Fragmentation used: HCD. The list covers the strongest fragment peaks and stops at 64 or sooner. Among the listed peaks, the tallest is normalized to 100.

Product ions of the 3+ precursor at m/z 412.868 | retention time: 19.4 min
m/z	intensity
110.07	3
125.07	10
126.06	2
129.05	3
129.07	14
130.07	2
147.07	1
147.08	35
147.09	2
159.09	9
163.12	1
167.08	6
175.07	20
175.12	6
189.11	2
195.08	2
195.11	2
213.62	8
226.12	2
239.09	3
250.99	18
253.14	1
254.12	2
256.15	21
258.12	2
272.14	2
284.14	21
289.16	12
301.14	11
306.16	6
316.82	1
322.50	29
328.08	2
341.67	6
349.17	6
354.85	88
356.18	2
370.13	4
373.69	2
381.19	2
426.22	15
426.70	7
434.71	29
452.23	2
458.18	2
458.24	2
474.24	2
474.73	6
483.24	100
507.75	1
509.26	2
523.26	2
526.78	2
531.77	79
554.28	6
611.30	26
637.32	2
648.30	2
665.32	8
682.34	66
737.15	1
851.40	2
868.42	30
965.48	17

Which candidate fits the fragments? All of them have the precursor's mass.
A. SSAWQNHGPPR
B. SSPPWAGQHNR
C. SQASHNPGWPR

It is B, SSPPWAGQHNR. Matches (b and y ions) = 3 for A, 15 for B and 1 for C.

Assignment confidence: very high
Fragment assignments:
- y1, 175.12
- y2, 289.16
- y3, 426.22
- y3 2+, 213.62
- y4, 554.28
- y5, 611.30
- y5 2+, 306.16
- y6, 682.34
- y6 2+, 341.67
- y7, 868.42
- y7 2+, 434.71
- y8, 965.48
- y8 2+, 483.24
- y8 3+, 322.50
- y9 2+, 531.77
- y9 3+, 354.85
- b2, 175.07
- y2-NH3, 272.14
- b3-H2O, 254.12
- a2, 147.08
- int. AG, 129.07
- int. PP, 195.11
- int. PW-CO, 256.15
- int. WA, 258.12
- int. PW, 284.14
- int. PPW, 381.19
- int. PPWA, 452.23
- int. PPWAG, 509.26
- imm. H, 110.07
- imm. W, 159.09